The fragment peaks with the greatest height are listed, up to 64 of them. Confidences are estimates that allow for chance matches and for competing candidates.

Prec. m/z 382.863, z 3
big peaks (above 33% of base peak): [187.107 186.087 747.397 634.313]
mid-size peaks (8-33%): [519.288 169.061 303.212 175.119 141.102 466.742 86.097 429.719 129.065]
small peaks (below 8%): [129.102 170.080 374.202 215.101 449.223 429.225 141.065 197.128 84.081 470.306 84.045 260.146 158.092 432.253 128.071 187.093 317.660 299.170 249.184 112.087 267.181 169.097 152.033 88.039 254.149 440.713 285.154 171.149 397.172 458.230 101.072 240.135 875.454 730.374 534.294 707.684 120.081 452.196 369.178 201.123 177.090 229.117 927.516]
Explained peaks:
- y1 +R, 175.119
- y2 +K, 303.212
- y3 +E, 432.253
- y4 +S, 519.288
- y4²⁺, 260.146
- y5 +D, 634.313
- y5²⁺, 317.660
- y6 +L, 747.397
- y6²⁺, 374.202
- y7 +Q, 875.454
- y8²⁺ +G, 466.742
- b2 +N(+0.98)V, 215.101
- y1-NH3, 158.092
- y6-NH3, 730.374
- y7-H2O²⁺, 429.225
- y7-NH3²⁺, 429.719
- y8-NH3²⁺, 458.230
- a1, 88.039
- a2, 187.107
- int. GQ, 186.087
- int. LD-CO, 201.123
- int. LD, 229.117
- int. VGQ, 285.154
- int. GQL, 299.170
- imm. E-H2O, 84.045
- imm. K-NH3, 84.081
- imm. L/I, 86.097
- imm. Q, 101.072
- imm. R-NH3, 112.087
- int. GQ 13C, 187.093
Candidate: N(+0.98)VGQLDSEKR
Estimated confidence: 99%
Competing matches: nothing close
Modified residues: deamidation on N1
Elemental formula: C46H79N15O19
Bonds covered: 8 of 9
Observed mass: 1145.567 Da

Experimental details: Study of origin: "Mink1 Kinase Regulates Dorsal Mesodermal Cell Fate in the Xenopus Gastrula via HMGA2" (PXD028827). Species of origin: Xenopus tropicalis. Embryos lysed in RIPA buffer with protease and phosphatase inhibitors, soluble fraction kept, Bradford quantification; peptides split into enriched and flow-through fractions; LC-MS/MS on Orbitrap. Instrument used: LTQ Orbitrap Elite.